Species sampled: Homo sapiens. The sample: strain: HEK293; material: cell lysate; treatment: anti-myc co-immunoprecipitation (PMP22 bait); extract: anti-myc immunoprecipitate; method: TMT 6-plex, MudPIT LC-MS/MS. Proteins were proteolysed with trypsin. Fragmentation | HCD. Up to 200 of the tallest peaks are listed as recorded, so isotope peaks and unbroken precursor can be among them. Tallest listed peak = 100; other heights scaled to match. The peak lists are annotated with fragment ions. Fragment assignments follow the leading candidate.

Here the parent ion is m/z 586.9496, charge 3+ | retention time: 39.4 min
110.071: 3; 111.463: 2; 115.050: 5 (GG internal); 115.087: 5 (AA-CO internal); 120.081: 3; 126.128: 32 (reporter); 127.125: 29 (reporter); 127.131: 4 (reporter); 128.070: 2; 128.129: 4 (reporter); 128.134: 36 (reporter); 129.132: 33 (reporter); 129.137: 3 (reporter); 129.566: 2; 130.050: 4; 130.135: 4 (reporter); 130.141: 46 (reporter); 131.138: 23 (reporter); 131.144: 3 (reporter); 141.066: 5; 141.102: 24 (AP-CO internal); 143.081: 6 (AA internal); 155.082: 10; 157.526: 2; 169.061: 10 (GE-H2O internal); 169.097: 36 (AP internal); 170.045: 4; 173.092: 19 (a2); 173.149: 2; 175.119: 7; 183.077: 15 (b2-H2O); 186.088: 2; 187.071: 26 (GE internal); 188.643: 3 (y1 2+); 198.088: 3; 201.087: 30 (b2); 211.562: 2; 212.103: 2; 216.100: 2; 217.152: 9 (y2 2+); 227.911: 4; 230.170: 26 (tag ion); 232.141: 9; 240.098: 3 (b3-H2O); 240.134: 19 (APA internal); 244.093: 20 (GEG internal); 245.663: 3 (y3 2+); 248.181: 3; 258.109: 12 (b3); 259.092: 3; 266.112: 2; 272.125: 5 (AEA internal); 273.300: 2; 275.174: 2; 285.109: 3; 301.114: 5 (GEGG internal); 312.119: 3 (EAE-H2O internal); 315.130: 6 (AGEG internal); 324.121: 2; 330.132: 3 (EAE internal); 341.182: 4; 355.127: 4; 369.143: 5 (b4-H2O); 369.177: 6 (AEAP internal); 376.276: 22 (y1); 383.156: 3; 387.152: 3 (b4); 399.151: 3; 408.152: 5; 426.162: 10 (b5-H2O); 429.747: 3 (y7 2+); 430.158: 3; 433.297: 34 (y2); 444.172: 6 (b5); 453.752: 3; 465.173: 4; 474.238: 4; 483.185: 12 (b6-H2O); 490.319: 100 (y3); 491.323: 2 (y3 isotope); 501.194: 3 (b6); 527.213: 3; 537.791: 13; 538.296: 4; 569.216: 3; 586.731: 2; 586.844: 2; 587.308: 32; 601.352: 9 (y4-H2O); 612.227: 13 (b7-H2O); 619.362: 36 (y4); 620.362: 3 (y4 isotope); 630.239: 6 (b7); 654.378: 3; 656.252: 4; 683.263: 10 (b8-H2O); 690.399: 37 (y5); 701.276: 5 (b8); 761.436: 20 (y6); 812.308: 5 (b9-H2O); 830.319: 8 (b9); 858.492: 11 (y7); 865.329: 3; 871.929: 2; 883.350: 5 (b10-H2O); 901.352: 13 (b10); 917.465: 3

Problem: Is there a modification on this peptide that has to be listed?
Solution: Yes. Modification entry: a TMT 6/10/11-plex tag on K17.

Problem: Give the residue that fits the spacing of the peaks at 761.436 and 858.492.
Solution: The spacing of 97.056 matches proline (P), whose residue mass is 97.053.

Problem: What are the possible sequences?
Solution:
- EAGEGGEAEAPAAEGGK(tmt), probability 0.99

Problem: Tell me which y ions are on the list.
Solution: y1, y2, y3, y4, y5, y6 and y7.

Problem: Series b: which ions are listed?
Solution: b2, b3, b4, b5, b6, b7, b8, b9 and b10.